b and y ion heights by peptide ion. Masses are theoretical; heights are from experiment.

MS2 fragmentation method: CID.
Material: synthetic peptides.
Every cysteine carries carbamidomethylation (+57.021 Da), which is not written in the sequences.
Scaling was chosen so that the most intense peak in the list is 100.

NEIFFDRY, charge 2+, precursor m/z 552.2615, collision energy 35
182.081 3 y1
244.093 31 b2
338.182 3 y2
357.177 64 b3
374.177 1 y5^2
430.719 2 y6^2
453.209 14 y3
461.725 11 b7^2
495.240 1 y7^2
504.245 17 b4
600.278 32 y4
651.314 5 b5
747.346 100 y5
766.341 2 b6
860.430 56 y6
922.442 10 b7
989.473 1 y7

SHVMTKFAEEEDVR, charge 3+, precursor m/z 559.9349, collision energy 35
175.119 4 y1
195.111 2 y3^2
225.098 20 b2
228.107 1 b4^2
274.187 58 y2
324.153 15 y5^2
324.167 15 b3
389.214 12 y3
416.213 2 b7^2
424.193 1 y7^2
451.731 4 b8^2
455.207 3 b4
497.727 4 y8^2
516.253 4 b9^2
518.257 6 y4
580.774 3 b10^2
612.299 5 y10^2
645.295 3 b11^2
647.299 6 y5
677.819 21 y11^2
684.350 5 b6
702.809 100 b12^2
752.343 2 b13^2
776.342 8 y6
795.883 1 y13^2
831.418 1 b7
847.379 5 y7
902.455 3 b8
994.448 4 y8
1031.498 1 b9
1122.543 1 y9
1223.590 1 y10

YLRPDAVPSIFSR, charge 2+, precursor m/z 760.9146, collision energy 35
262.151 1 y2
277.155 2 b2
403.232 1 y7^2
408.224 1 b7^2
409.219 1 y3
433.256 21 b3
438.751 1 y8^2
456.751 1 b8^2
496.264 1 y9^2
500.267 1 b9^2
522.303 1 y4
530.309 1 b4
544.790 1 y10^2
556.809 1 b10^2
609.336 1 y5
622.841 4 y11^2
630.343 1 b11^2
645.336 85 b5
673.859 1 b12^2
679.383 1 y12^2
706.388 21 y6
716.373 9 b6
805.457 8 y7
815.441 23 b7
876.494 100 y8
912.494 1 b8
991.521 2 y9
999.526 5 b9
1088.573 73 y10
1112.610 9 b10
1259.678 6 b11
1346.710 7 b12

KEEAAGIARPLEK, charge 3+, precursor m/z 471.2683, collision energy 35
147.113 4 y1
194.097 1 b3^2
195.123 1 y3^2
258.145 3 b2
276.155 1 y2
293.645 1 b6^2
321.700 1 y5^2
350.187 1 b7^2
357.219 2 y6^2
387.187 2 b3
413.761 1 y7^2
442.272 3 y8^2
458.225 2 b4
463.756 3 b9^2
486.292 3 y4
512.283 2 b10^2
513.309 10 y10^2
529.262 1 b5
568.825 14 b11^2
577.830 35 y11^2
586.283 4 b6
633.346 55 b12^2
642.351 100 y12^2
642.393 100 y5
699.367 2 b7
713.430 6 y6
770.404 1 b8
826.515 1 y7
883.536 3 y8
926.505 1 b9
954.573 1 y9
1025.610 1 y10
1136.642 1 b11

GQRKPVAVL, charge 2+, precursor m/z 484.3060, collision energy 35
186.087 2 b2
231.170 3 y2
284.172 1 b5^2
302.207 1 y3
313.715 1 y6^2
333.706 11 b6^2
342.188 3 b3
369.224 17 b7^2
391.766 1 y7^2
401.276 4 y4
418.759 100 b8^2
455.795 1 y8^2
470.283 6 b4
498.329 2 y5
567.336 1 b5
626.424 1 y6
666.405 14 b6
737.442 9 b7
782.525 1 y7
836.510 1 b8

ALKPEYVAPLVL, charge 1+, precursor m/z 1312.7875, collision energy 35
410.276 1 b4
441.307 3 y4
512.344 1 y5
539.319 1 b5
611.413 1 y6
702.382 5 b6
774.476 1 y7
801.451 27 b7
872.488 74 b8
903.519 1 y8
969.540 3 b9
1000.571 13 y9
1082.625 19 b10
1128.666 8 y10
1181.693 100 b11
1241.750 1 y11